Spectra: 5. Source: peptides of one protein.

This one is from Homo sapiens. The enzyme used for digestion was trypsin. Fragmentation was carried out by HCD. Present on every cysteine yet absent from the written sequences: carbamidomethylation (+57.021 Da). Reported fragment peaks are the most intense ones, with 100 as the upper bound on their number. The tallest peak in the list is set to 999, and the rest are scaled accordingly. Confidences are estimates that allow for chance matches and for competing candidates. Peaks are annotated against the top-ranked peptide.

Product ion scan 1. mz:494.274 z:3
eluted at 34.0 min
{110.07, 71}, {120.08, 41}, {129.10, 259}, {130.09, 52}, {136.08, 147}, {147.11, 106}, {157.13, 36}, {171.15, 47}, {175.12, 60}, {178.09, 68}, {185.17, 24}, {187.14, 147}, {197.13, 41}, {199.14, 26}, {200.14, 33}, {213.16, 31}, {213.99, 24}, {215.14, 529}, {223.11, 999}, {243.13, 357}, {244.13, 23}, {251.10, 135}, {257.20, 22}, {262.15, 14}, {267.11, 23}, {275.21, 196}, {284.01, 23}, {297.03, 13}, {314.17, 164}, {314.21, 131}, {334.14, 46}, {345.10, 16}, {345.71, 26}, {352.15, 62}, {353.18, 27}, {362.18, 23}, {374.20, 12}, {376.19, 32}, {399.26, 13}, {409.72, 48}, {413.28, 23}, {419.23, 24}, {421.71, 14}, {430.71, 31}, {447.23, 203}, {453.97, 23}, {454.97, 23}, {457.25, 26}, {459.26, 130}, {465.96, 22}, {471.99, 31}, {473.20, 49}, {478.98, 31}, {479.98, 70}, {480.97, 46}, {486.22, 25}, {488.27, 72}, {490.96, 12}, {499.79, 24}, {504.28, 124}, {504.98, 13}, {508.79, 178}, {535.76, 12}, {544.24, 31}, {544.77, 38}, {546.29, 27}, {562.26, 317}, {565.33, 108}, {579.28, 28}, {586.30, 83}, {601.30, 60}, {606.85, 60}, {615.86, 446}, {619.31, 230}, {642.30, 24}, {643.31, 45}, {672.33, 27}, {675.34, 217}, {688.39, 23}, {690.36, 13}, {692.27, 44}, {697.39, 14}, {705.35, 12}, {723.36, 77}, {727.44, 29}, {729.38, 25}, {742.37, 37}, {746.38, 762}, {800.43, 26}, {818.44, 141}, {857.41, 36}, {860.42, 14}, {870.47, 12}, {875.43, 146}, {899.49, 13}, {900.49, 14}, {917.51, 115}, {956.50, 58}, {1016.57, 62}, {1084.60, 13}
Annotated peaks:
y1: 147.11
y2: 275.21
y5: 504.28
y6: 619.31
y7++: 374.20
y8: 818.44
y8++: 409.72
y9: 917.51
y9++: 459.26
y10: 1016.57
y10++: 508.79
y11++: 565.33
y12++: 615.86
y13++: 697.39
b2: 251.10
b3: 352.15
b11++: 546.29
y1-H2O: 129.10
y1-NH3: 130.09
y2-H2O: 257.20
y6-H2O: 601.30
y8-H2O: 800.43
y9-NH3: 900.49
y10-H2O++: 499.79
y12-H2O++: 606.85
y13-H2O++: 688.39
b3-H2O: 334.14
a2: 223.11
parent-H2O+++: 488.27
int. VV-CO: 171.15
int. LV-CO: 185.17
int. TL-CO: 187.14
int. TL-H2O: 197.13
int. VV: 199.14
int. AK: 200.14
int. LV: 213.16
int. TL: 215.14
int. TLV: 314.21
int. TLVV: 413.28
imm(Y): 136.08
Leading candidate: SYTLVVAKDGGDKK (99%)

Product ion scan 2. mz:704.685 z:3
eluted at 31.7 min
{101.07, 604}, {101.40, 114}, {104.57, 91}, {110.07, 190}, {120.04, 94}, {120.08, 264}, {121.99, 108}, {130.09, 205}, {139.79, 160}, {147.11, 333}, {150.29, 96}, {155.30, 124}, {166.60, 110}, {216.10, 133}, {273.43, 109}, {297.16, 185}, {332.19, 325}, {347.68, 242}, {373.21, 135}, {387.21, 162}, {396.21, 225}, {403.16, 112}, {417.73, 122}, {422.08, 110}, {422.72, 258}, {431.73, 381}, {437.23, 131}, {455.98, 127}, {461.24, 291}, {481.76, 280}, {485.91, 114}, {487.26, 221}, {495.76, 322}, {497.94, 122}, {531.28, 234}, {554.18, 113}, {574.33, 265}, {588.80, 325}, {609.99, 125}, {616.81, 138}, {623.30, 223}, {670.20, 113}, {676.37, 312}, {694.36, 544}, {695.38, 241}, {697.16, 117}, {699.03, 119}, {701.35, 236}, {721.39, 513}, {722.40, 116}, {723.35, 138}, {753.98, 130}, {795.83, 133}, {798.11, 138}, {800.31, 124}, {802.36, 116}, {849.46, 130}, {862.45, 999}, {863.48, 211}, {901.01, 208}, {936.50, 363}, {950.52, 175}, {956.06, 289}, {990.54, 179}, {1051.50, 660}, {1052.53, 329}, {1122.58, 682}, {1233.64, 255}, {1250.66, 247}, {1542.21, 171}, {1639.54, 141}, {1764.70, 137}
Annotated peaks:
y1: 147.11
y3: 332.19
y4: 461.24
y5: 574.33
y6: 721.39
y7: 849.46
y8: 936.50
y9: 1051.50
b3: 437.23
b6: 694.36
b6++: 347.68
b7++: 396.21
b8: 862.45
b8++: 431.73
b9++: 495.76
b10++: 531.28
b11++: 588.80
y1-NH3: 130.09
y13-NH3++: 701.35
b7-H2O++: 387.21
b8-H2O++: 422.72
b12-H2O++: 623.30
int. SQ: 216.10
int. PAQ: 297.16
imm(Q): 101.07
imm(H): 110.07
imm(F): 120.08
Leading candidate: (ac)-THRGLSPAQADSQFLENAK (99%)

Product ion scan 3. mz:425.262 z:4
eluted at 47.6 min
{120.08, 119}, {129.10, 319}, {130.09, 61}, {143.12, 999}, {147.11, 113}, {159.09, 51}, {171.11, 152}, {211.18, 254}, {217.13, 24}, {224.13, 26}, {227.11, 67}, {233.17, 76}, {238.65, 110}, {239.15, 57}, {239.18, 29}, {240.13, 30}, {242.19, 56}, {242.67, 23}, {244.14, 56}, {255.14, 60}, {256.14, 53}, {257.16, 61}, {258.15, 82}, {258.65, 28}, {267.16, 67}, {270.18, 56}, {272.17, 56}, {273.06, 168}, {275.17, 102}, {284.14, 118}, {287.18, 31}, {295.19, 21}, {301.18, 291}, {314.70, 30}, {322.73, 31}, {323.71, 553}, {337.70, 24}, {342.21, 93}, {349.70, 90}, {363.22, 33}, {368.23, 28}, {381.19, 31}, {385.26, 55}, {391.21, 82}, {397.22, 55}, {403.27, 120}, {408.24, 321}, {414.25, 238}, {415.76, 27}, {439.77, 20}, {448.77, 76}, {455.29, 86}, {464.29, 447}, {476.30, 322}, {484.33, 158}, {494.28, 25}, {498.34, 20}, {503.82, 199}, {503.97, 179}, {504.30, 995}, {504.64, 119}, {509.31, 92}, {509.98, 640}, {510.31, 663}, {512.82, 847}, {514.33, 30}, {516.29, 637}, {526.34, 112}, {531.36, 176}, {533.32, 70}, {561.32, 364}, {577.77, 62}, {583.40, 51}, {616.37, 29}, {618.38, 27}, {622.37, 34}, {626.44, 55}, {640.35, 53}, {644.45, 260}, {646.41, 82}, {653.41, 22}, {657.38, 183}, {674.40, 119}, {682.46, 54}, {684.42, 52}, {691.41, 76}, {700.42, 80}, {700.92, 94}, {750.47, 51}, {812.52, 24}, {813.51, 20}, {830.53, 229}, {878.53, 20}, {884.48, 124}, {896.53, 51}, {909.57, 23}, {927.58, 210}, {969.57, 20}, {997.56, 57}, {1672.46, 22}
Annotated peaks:
y1: 147.11
y2: 275.17
y3: 403.27
y4: 531.36
y5: 644.45
y5++: 322.73
y6: 830.53
y6++: 415.76
y7: 927.58
y7++: 464.29
y8++: 512.82
y8+++: 342.21
y12+++: 509.98
b2: 171.11
b3: 258.15
b4: 414.25
b5: 561.32
b6: 674.40
b6++: 337.70
y1-H2O: 129.10
y1-NH3: 130.09
y2-H2O: 257.16
y3-H2O: 385.26
y4-NH3: 514.33
y6-NH3: 813.51
b3-H2O: 240.13
b4-NH3: 397.22
b6-NH3: 657.38
a2: 143.12
a5: 533.32
a6: 646.41
int. LK: 242.19
int. SR: 244.14
int. PW-CO: 256.14
int. PW: 284.14
int. PPW: 381.19
int. SRF: 391.21
int. IPPW: 494.28
int. LKKQ: 498.34
int. PPWLK: 622.37
int. PWLKK: 653.41
int. PPWLKK: 750.47
imm(F): 120.08
imm(W): 159.09
y12+++ isotope: 510.31
Leading candidate: GISRFIPPWLKKQK (99%)

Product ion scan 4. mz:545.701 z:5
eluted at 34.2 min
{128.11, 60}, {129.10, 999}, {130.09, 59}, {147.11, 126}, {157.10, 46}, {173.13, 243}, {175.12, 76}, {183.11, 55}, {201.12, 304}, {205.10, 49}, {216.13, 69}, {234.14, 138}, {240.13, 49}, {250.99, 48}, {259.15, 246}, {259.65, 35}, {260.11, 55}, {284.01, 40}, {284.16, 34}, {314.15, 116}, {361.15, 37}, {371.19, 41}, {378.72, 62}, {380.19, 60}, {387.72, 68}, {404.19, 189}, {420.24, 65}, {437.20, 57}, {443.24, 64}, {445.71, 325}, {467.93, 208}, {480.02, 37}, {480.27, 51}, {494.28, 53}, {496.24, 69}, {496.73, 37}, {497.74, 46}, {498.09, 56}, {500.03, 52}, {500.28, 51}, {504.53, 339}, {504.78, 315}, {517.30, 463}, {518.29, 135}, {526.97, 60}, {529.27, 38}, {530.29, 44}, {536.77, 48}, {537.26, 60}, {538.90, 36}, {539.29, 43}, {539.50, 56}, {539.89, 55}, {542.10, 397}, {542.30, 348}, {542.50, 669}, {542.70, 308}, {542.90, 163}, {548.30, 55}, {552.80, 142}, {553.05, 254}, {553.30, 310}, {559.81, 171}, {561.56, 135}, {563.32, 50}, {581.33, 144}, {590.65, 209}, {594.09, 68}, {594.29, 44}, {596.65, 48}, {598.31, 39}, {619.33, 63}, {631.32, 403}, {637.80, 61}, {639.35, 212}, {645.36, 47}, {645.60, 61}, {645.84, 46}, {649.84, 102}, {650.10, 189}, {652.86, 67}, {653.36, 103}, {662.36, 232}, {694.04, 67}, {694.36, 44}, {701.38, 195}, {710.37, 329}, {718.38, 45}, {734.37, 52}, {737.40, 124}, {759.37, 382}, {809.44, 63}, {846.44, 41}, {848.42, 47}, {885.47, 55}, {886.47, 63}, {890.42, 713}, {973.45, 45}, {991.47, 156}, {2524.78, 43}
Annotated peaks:
y1: 147.11
y2: 234.14
y4: 420.24
y5: 517.30
y5++: 259.15
y7++: 387.72
y10++: 559.81
y12++: 652.86
y13++: 701.38
y13+++: 467.93
y16+++: 596.65
y17+++: 639.35
b5: 581.33
b6: 710.37
b7: 809.44
b10++: 598.31
b11++: 662.36
y1-H2O: 129.10
y1-NH3: 130.09
y2-H2O: 216.13
y7-H2O++: 378.72
y8-H2O: 885.47
y8-H2O++: 443.24
b5-H2O: 563.32
b11-H2O++: 653.36
parent-H2O^5: 542.10
parent-NH3^5: 542.30
int. PSV: 284.16
int. PSVS: 371.19
parent-NH3^5 isotope: 542.50
parent-NH3^5 2nd isotope: 542.70
parent-NH3^5 3rd isotope: 542.90
Leading candidate: (pyro)-QEIKVEVKEEKPSVSKEEKPSVSK (99%)

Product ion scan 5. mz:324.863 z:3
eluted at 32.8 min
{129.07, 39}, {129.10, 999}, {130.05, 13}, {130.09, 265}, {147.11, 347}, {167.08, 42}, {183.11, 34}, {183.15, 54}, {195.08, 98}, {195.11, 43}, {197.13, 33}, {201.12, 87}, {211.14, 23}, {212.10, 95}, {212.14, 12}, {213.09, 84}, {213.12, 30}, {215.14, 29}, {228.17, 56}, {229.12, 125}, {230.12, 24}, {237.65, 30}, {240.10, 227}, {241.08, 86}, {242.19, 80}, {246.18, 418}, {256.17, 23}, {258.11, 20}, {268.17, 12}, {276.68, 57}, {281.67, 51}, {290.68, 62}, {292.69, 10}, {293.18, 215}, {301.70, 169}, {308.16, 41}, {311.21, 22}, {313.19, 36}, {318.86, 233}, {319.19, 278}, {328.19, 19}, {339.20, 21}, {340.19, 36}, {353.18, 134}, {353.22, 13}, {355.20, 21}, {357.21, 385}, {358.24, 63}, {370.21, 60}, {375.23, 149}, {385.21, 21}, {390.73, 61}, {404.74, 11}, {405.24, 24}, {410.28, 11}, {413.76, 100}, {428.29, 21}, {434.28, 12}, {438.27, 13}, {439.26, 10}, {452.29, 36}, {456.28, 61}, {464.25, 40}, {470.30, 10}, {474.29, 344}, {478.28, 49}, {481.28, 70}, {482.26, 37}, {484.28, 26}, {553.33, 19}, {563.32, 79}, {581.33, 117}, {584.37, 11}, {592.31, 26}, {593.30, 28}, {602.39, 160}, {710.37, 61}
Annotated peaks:
y1: 147.11
y2: 246.18
y3: 375.23
y4: 474.29
y4++: 237.65
y5: 602.39
y5++: 301.70
y6++: 358.24
b2: 258.11
y1-H2O: 129.10
y1-NH3: 130.09
y2-H2O: 228.17
y3-H2O: 357.21
y4-H2O: 456.28
y5-H2O: 584.37
y5-H2O++: 292.69
y5-NH3++: 293.18
y7-H2O++: 413.76
b2-H2O: 240.10
b2-NH3: 241.08
b3-H2O: 353.18
b4-H2O: 481.28
b4-NH3: 482.26
b5-NH3: 581.33
b5-H2O++: 290.68
b6-NH3: 710.37
b6-H2O++: 355.20
a2: 230.12
parent-H2O+++: 318.86
int. VE-CO: 201.12
int. VE: 229.12
int. IK: 242.19
int. VEV: 328.19
int. EIKV: 470.30
parent-H2O+++ isotope: 319.19
Leading candidate: QEIKVEVK (99%)

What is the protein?
Band 4.1-like protein 2 (EPB41L2, O43491).

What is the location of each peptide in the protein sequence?
GISRFIPPWLKKQK (73-86), SYTLVVAKDGGDKK (87-100), QEIKVEVK (137-144), QEIKVEVKEEKPSVSKEEKPSVSK (137-160), THRGLSPAQADSQFLENAK (381-399).

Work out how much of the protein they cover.
That is 71 of 1005 residues, so 7%.